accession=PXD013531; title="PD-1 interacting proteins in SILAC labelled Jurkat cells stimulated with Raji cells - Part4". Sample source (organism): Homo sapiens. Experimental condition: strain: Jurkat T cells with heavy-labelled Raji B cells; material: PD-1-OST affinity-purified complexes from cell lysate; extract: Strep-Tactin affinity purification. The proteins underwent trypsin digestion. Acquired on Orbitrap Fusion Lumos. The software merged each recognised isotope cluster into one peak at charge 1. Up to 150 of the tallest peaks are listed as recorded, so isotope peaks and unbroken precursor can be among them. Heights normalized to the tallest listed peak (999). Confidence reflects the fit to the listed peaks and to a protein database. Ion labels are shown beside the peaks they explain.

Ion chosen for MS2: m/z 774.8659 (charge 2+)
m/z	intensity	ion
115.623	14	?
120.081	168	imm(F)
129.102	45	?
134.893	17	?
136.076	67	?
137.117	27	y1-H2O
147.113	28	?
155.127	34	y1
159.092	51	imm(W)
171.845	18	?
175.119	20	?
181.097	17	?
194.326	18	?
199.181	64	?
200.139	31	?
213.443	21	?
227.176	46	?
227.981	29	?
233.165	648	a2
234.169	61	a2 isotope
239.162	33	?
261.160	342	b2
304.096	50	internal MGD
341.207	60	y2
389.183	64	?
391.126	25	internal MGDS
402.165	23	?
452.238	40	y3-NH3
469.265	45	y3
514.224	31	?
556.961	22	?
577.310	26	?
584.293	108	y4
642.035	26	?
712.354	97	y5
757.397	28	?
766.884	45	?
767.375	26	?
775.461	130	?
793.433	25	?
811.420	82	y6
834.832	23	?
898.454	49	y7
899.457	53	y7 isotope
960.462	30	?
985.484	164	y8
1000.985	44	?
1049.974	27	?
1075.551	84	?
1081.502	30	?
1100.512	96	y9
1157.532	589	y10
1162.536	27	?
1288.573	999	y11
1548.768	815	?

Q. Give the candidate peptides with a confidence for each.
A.
* FIMGDSSVQDQWK(+8): 99%

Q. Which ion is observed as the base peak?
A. The peak at m/z 1288.573 belongs to y11, i.e. the last 11 residues (MGDSSVQDQWK), charge 1+.

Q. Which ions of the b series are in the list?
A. b2.

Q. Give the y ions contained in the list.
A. y1, y2, y3, y4, y5, y6, y7, y8, y9, y10 and y11.

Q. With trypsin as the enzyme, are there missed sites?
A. Zero missed sites.